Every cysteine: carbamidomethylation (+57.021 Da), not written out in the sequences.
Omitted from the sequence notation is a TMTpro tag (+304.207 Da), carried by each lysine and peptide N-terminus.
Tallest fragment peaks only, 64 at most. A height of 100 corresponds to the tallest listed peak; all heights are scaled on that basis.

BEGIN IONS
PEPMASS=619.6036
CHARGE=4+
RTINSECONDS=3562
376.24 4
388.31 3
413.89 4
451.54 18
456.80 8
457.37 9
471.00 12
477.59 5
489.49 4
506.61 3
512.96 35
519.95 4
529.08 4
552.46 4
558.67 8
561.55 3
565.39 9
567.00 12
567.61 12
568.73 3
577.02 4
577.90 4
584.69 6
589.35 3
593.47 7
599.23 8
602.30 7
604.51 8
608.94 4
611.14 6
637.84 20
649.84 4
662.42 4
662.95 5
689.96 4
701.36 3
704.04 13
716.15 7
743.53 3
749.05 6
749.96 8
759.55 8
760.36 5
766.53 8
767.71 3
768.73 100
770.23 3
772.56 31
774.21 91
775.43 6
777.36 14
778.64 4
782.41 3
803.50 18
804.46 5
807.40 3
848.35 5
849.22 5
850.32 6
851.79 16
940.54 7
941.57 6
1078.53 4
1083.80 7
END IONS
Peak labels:
376.24,b1
451.54,y1
471.00,b5(2+)
489.49,b2
512.96,y8(3+)
558.67,y9(3+)
565.39,y2
567.00,b9(3+)
637.84,b11(3+)
759.55,y8-H2O(2+) or y4-H2O
768.73,y8(2+)
777.36,y4
803.50,b4
804.46,b4 iso1
940.54,b5
941.57,b5 iso1
Best match: ALQWHPDKNPDNK
Match confidence: 99%
Also possible: none close
Mods: only the fixed ones; Formula: C93[13C]21H178N24[15N]6O30; Monoisotopic mass: 2474.3852 Da; Taxon: Mus musculus; Residues the ladder does not order: Q3-W4, P6-N9, P10-D11

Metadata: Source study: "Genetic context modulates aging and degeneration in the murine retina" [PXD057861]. Origin (species): Mus musculus. Recorded for this sample: material: retina; mixed conditions: nine mouse strains at 4, 12 and 18 months, both sexes, plus pooled carrier channel. Proteolytic enzyme: trypsin. Acquisition details: instrument Orbitrap Eclipse, fragmentation CID. MS2 resolution: low (0.5 m/z tolerance).